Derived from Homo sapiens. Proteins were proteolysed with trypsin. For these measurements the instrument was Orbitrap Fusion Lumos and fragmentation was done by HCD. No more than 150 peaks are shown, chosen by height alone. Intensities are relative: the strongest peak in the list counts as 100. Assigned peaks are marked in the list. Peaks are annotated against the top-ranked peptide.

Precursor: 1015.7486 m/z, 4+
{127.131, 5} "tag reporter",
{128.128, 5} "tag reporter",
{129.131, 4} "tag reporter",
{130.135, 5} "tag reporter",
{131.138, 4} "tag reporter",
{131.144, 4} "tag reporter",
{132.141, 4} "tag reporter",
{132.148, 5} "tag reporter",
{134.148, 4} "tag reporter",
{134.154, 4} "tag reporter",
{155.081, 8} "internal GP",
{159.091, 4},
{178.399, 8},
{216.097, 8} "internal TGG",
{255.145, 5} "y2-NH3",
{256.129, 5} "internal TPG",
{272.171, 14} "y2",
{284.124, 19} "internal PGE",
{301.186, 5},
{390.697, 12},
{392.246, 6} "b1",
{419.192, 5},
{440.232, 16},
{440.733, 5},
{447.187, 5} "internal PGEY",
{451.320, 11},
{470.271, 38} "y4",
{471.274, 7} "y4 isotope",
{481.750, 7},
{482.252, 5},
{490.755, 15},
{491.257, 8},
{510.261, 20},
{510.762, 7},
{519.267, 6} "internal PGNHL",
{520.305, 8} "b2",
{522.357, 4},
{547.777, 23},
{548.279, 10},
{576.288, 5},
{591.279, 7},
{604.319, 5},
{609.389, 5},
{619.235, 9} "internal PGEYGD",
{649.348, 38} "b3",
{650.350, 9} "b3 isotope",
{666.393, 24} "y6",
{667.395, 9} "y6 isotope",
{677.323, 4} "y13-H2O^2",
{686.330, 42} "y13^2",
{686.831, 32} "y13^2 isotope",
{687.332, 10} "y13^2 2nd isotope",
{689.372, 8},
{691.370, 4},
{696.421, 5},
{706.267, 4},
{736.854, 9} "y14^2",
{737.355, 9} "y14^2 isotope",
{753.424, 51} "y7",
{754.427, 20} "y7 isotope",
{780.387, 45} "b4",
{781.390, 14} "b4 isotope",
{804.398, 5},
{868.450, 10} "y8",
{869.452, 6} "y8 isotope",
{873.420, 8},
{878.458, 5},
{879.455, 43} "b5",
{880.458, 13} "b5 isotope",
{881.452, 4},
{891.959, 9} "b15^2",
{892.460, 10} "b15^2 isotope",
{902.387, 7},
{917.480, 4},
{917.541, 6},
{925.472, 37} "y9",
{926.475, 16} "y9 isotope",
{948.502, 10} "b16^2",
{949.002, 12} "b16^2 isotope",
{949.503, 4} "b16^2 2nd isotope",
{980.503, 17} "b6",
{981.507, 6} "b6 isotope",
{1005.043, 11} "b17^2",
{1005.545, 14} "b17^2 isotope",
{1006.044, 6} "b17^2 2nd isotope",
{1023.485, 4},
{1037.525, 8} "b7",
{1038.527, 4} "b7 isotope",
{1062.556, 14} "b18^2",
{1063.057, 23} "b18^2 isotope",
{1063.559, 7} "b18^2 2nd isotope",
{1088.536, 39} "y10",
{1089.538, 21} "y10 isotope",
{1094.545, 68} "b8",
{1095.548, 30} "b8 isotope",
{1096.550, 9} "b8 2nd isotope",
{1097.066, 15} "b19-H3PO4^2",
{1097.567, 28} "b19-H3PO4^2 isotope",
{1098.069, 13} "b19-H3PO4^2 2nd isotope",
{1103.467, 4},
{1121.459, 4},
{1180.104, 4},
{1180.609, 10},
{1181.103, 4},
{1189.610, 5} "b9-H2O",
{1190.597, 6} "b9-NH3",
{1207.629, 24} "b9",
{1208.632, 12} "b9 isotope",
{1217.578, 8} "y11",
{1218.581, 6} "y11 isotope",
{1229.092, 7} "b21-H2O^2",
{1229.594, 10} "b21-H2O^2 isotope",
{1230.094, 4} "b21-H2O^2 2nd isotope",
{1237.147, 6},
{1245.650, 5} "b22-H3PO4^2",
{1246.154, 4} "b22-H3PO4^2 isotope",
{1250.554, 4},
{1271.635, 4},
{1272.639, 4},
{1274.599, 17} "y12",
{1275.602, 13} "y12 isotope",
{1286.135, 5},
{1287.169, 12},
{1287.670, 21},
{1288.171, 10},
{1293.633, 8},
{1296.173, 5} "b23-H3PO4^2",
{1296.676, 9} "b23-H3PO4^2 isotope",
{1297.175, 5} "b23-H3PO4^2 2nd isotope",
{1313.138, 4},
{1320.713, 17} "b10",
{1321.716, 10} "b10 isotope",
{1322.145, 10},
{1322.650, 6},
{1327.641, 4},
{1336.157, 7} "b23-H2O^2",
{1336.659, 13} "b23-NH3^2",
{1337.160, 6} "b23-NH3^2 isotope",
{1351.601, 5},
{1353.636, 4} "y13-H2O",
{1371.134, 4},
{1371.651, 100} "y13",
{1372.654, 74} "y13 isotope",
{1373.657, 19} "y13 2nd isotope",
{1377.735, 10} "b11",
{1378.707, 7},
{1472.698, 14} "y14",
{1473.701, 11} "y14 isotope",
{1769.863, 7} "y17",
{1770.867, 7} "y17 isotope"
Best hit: [+304.2071]-SQEMVTGGILGPGNHLLDS[+79.9663]PSLTPGEYGDSPVPTPR
Confidence: secure
Modified residues: a TMTpro tag on the N-terminus and phosphorylation on S19 | Calculated mass: 4058.9621 Da | Explained intensity: 79% | Bond coverage: 27 of 35 | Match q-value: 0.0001 | Protein's organism: Homo sapiens | Order not fixed by the main ion series: P12-H15, P20-L22, P31-V32, P33-T34, P35-R36